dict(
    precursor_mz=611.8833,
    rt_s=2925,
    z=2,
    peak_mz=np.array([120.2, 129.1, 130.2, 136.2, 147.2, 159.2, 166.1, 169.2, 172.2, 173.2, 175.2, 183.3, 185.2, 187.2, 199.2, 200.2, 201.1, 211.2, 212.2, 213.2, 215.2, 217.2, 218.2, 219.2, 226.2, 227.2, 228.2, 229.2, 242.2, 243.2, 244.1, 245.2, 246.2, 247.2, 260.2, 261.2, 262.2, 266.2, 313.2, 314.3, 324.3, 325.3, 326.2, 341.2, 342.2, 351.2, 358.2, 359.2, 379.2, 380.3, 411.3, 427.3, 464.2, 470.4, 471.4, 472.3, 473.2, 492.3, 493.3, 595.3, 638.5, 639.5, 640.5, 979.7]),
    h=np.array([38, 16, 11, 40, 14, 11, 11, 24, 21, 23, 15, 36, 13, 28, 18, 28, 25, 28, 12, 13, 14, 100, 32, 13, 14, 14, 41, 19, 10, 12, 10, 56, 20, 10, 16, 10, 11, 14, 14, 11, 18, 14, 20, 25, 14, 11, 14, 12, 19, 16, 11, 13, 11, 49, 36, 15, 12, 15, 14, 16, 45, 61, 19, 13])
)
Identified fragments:
* 217.2 = a(2)
* 245.2 = b(2)
* 470.4 = y(4)
* 638.5 = y(6)
* 129.1 = y(1)-H2O
* 260.2 = y(2)
* 147.2 = y(1)
* 358.2 = b(3)
* 243.2 = y(2)-NH3
* 242.2 = y(2)-H2O
Peptide matches:
  MLLNIPAPILK, 99%
PTMs: none
Calculated monoisotopic mass: 1221.7519 Da
Error: +0.1 ppm
Explained intensity: 24%
Cleavages seen: 6 of 10
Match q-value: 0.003
Source protein: Fatty acid synthase (412815, A0A7M7H069)
Position in protein: 990-1000
Protein's organism: Apis mellifera
Observed mass: 1221.752 Da

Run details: The sample originates from Apis mellifera. Experimental condition: material: hemocytes; extract: cell-surface tryptic shaving peptides. The protein sample was treated with trypsin for digestion. Instrument used: Orbitrap Exploris 240. Fragmentation used: HCD. Low-resolution MS/MS; allow 0.5 m/z on fragment masses.